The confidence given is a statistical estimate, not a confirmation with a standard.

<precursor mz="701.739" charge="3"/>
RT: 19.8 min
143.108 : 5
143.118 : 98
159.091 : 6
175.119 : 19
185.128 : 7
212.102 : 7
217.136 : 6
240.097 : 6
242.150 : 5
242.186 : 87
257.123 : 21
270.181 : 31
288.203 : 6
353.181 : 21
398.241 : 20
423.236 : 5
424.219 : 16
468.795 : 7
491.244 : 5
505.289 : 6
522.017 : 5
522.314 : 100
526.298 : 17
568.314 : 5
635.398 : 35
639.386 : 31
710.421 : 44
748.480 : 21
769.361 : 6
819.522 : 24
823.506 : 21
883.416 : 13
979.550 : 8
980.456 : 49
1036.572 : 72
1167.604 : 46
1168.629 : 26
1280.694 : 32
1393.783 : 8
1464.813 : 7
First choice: (+57.02)-IVQQIAILMGC(+57.02)AILPHLR
How sure: fair
Neutral mass: 2102.195 Da
Annotation:
* 143.118 = a1
* 175.119 = y1
* 185.128 = int IA
* 242.150 = int QI
* 242.186 = a2
* 257.123 = int QQ
* 270.181 = b2
* 288.203 = y2
* 398.241 = b3
* 505.289 = y4-NH3
* 522.314 = y4
* 526.298 = b4
* 635.398 = y5
* 639.386 = b5
* 710.421 = b6
* 748.480 = y6
* 819.522 = y7
* 823.506 = b7
* 979.550 = y8
* 1036.572 = y9
* 1167.604 = y10
* 1280.694 = y11
* 1393.783 = y12
* 1464.813 = y13

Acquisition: Sample: Homo sapiens. Conditions of this sample: strain: HEK293T; material: recombinant protein purified from conditioned medium; genotype: wild type; protein: FBN1 N-terminal fragment. Protein digestion was performed with trypsin. Data were collected with HCD fragmentation on Q Exactive.